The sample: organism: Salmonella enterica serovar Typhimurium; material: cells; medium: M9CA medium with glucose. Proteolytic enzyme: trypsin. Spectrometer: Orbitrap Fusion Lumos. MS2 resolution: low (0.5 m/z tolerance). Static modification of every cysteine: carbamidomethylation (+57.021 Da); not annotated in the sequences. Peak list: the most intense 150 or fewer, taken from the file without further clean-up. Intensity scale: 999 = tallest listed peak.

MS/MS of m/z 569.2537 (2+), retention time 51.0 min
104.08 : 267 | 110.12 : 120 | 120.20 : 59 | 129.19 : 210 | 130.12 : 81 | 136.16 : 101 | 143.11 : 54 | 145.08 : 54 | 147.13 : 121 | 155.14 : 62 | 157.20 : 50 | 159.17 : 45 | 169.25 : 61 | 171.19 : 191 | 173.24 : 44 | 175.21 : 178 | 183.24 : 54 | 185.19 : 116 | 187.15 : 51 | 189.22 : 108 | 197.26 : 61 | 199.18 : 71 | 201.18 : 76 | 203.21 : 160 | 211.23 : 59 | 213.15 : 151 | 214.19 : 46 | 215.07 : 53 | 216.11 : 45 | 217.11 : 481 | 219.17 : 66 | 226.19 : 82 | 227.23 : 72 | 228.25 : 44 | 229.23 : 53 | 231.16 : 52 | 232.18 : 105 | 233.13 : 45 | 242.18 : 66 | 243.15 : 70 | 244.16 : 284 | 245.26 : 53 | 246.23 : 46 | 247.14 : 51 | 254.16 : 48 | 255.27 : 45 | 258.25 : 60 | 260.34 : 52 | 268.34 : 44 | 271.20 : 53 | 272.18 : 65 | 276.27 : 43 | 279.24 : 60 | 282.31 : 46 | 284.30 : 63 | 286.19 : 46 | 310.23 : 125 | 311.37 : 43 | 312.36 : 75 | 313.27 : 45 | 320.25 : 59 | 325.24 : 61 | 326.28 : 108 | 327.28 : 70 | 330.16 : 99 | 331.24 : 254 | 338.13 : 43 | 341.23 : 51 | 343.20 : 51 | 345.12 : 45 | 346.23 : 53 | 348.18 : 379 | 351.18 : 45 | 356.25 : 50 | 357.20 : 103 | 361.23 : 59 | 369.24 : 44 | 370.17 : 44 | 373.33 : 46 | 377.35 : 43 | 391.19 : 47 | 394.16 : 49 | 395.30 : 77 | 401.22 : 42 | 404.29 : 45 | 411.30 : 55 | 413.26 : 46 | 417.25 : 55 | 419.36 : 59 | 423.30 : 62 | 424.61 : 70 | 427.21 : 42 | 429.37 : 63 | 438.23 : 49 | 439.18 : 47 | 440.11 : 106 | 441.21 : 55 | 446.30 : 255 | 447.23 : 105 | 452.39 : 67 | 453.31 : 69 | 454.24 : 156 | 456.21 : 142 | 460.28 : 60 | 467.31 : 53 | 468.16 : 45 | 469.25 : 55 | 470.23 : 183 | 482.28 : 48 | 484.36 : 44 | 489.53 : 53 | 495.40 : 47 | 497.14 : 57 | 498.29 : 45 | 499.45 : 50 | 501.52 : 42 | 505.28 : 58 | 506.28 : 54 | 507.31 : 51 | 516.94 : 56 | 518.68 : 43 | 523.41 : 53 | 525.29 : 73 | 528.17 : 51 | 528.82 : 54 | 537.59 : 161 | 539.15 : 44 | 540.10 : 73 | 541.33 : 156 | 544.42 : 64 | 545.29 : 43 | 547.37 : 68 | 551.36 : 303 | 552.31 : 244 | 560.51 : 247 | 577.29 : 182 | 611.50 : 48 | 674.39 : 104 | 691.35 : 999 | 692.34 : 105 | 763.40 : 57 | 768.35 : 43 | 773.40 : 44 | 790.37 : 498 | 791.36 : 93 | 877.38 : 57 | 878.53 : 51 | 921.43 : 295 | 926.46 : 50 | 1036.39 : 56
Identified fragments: y1 +R (175.21); y2 +G (232.18); y3 +V (331.24); y4 +D (446.30); y5 +M (577.29); y6 +N (691.35); y7 +V (790.37); y8 +M (921.43); b2 +TD (217.11); b3 +M (348.18); b4 +V (447.23); b6 +NM (692.34); y7-NH3 (773.40); b2-H2O (199.18); b3-H2O (330.16); a2 (189.22); a3 (320.25); b6-H2O or y6-NH3 (674.39); precursor-H2O++ (560.51); imm M (104.08); y7 isotope (791.36)
Peptide: TDMVNMDVGR
Estimated probability: 99%
Molecular formula: C44H76N14O17S2
Calculated mass: 1136.4954 Da
Intensity explained: 35%
Backbone bonds with an ion: 8 of 9
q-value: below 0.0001
Measured neutral mass: 1136.493 Da